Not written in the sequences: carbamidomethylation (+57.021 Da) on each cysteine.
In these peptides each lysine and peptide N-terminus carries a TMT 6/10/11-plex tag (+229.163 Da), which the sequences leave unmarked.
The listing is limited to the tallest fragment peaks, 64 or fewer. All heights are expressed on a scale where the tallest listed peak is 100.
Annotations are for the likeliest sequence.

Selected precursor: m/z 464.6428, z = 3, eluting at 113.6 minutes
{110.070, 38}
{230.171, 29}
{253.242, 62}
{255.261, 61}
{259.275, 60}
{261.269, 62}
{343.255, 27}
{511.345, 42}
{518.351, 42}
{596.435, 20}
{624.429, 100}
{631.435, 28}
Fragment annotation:
* 518.351 = y3
* 631.435 = y4
* 343.255 = b1
* 511.345 = b3
* 624.429 = b4
* 596.435 = a4
* 110.070 = immonium H
* 230.171 = cleaved tag
Sequence: LPALHIAAK, very strong
PTMs: only the fixed ones
Chemical formula: C60[13C]8H116N14[15N]2O14
Monoisotopic mass: 1390.9066 Da
Precursor mass error: -0.0 ppm
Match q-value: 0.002
From protein: Ankyrin (MGAL_10B052103, A0A8B6H9A3)
Location: 158-166
Organism: Mytilus galloprovincialis
Measured neutral mass: 1390.907 Da
Residues the ladder does not order: P2-A3, A7-K9

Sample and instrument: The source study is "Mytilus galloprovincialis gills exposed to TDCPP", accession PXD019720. The biological material was derived from Mytilus galloprovincialis. Sample details: run type: fraction series; material: gills; mixed conditions: control, solvent control (acetone) and TDCPP 10 µg/L at 7 and 28 days; extract: high pH reversed-phase peptide fraction; fraction: fraction 8. Peptides were generated by digestion with trypsin. The data come from LTQ Orbitrap Elite.